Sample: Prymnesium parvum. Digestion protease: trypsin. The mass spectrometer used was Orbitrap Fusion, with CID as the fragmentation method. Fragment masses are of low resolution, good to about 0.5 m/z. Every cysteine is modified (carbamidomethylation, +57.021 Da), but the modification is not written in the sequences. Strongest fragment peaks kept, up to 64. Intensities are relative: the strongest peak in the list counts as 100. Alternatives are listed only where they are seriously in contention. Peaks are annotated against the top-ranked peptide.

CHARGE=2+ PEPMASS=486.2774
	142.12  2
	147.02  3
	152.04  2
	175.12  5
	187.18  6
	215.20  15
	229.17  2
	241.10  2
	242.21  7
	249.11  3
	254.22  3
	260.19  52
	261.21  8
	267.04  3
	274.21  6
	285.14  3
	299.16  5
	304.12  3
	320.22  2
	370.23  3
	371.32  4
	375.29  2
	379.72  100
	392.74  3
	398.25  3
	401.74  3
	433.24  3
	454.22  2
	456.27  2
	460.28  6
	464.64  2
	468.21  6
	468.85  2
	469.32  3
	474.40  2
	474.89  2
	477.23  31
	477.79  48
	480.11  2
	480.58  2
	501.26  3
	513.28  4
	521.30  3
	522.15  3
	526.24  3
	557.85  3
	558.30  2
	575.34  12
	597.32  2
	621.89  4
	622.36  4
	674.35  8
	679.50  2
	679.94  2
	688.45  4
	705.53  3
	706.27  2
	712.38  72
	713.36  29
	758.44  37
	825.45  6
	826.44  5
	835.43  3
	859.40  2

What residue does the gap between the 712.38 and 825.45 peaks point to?
The observed gap, 113.07, agrees with the residue mass of leucine or isoleucine (L/I), 113.08.

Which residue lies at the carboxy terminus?
That is lysine (K).

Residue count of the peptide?
Length: 8 residues.

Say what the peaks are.
147.02 is y1; 260.19 is y2; 375.29 is y3; 254.22 is b2; 468.21 is b4; 597.32 is b5; 712.38 is b6; 825.45 is b7; 242.21 is y2-H2O; 477.23 is precursor-H2O 2+; 713.36 is b6 M+1

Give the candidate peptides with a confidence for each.
RPTIEDIK
Reliability: 0.95

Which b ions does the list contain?
b2, b4, b5, b6 and b7.

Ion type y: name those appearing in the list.
y1, y2 and y3.

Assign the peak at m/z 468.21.
That peak, m/z 468.21, is b4: the first 4 residues (RPTI), charge 1+.